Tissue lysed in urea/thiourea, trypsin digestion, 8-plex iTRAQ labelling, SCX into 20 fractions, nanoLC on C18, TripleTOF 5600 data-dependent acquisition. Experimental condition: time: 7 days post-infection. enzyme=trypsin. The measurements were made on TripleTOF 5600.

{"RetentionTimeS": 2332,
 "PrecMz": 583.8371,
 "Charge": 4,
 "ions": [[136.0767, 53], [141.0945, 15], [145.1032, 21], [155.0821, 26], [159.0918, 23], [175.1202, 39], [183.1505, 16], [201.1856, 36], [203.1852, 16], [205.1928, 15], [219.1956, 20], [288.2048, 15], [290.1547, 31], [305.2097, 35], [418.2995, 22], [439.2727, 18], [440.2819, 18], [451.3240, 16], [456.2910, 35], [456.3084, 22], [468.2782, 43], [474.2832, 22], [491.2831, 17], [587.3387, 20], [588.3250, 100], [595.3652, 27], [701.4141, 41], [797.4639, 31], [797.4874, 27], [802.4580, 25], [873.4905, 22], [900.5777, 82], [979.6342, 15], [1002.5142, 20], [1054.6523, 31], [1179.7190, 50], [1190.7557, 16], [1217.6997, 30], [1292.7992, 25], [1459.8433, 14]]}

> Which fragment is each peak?
* 175.12 = y1
* 288.20 = y2
* 474.28 = y3
* 588.33 = y4
* 701.41 = y5
* 802.46 = y6
* 873.49 = y7
* 468.28 = b1
* 900.58 = b2
* 1054.65 = b4
* 1217.70 = b5
* 1459.84 = b7
* 979.63 = b3-H2O
* 440.28 = a1
* 155.08 = int PG
* 136.08 = imm(Y)
* 159.09 = imm(W)

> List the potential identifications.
{"[iTRAQ8plex]-YK[iTRAQ8plex]PGYLEATLNWLR": "confident"}

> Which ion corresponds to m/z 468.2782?
The peak at m/z 468.2782 is assigned to b1, which represents the first residue (Y), charge 1+.

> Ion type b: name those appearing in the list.
b1, b2, b4, b5 and b7.